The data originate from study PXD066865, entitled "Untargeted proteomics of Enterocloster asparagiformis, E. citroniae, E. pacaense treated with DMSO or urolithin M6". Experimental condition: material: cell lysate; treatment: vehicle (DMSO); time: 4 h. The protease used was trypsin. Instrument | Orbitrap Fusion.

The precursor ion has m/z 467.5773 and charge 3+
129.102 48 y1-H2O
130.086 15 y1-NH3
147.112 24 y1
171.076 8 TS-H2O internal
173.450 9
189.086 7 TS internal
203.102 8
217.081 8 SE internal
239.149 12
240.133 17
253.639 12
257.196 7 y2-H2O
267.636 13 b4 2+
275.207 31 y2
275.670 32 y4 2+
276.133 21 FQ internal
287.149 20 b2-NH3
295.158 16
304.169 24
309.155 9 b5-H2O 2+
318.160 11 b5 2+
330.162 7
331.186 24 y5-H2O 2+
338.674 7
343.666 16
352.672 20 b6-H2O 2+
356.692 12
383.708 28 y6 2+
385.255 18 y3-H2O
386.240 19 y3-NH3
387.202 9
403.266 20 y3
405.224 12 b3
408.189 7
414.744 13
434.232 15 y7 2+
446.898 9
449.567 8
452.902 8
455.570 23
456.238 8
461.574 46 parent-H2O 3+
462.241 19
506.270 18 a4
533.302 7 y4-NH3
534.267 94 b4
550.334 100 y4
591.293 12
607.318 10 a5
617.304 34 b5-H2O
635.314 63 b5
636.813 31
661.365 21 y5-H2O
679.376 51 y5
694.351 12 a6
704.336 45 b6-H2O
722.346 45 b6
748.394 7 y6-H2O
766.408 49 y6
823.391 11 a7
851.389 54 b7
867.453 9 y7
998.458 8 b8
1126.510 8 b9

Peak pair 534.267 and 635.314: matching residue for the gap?
Taking the difference yields 101.047, in agreement with threonine (T), residue mass 101.048.

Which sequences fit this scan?
FRTETSEFQKK
Certainty: confident
Other possibilities: none in contention